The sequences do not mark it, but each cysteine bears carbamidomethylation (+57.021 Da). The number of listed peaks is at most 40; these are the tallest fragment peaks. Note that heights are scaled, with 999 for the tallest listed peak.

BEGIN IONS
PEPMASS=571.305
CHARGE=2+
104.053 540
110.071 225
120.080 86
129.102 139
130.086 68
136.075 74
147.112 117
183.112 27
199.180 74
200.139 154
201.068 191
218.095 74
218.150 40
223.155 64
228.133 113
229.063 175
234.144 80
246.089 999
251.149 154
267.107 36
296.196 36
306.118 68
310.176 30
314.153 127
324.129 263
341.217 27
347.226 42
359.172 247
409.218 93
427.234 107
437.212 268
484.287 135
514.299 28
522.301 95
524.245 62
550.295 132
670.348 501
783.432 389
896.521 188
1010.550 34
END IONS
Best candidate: MNLIGEHLSK
Certainty: 0.99
Next best: none in contention
Theoretical neutral mass: 1140.5961 Da
Explained intensity: 81%
Cleavages seen: 8 of 9
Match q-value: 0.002
Observed mass: 1140.595 Da
Annotated peaks: immonium M 104.053, immonium H 110.071, y1-H2O 129.102, y1-NH3 130.086, y1 147.112, int. NL-CO 200.139, a2 218.095, int. HL-CO 223.155, int. NL 228.133, b2-NH3 229.063, y2 234.144, b2 246.089, int. HL 251.149, int. EH 267.107, int. GEH-H2O 306.118, int. GEH 324.129, int. NLI 341.217, y3 347.226, b3 359.172, int. IGEH 437.212, y4 484.287, y6 670.348, y7 783.432, y8 896.521, y9 1010.550

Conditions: The digest was prepared with trypsin. Instrument = Q Exactive. The peak lists were processed by MaxQuant, which moves fragments of known charge to their 1+ m/z.